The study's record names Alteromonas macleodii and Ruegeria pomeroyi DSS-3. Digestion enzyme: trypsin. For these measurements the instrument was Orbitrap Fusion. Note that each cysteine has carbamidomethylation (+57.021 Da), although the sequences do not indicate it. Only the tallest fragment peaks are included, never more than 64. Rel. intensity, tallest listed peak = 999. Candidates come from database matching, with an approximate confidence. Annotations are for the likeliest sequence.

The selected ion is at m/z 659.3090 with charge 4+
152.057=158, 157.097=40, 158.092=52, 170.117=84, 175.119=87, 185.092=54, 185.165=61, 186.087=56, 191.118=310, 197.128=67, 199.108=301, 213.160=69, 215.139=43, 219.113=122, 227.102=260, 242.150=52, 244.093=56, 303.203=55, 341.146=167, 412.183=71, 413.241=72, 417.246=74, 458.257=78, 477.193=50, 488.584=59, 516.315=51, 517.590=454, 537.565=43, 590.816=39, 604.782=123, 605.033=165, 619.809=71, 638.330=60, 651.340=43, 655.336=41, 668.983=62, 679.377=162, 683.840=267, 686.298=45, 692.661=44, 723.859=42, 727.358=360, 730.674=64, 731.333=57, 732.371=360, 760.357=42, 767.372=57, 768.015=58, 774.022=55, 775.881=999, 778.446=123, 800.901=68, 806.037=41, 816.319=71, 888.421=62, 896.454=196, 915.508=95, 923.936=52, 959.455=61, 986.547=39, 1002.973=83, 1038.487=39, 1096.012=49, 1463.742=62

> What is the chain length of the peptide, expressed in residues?
A total of 25 residues.

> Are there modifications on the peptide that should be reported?
Nope.

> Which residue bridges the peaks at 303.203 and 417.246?
The gap equals 114.043 and corresponds to asparagine (N), which has a residue mass of 114.043.

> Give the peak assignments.
303.203: y3 +GVK, 417.246: y4 +N, 516.315: y5 +V, 679.377: y6 +Y, 778.446: y7 +V, 915.508: y8 +H, 458.257: y8^2, 986.547: y9 +A, 590.816: y11^2 +GH, 655.336: y12^2 +E, 683.840: y13^2 +G, 1463.742: y14 +P, 732.371: y14^2, 488.584: y14^3, 800.901: y15^2 +H, 923.936: y17^2 +MD, 959.455: y18^2 +A, 1002.973: y19^2 +S, 668.983: y19^3, 1038.487: y20^2 +A, 692.661: y20^3, 730.674: y21^3 +N, 806.037: y23^3 +PE, 604.782: y23^4, 219.113: b2 +FA, 723.859: y14-NH3^2, 191.118: a2, 244.093: internal GEG, 341.146: internal PEN, 412.183: internal APEN, 605.033: y23^4 isotope

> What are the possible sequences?
FAPENASAMDHPGEGHAHVYVNGVK
Assignment confidence: confident
Other contenders: none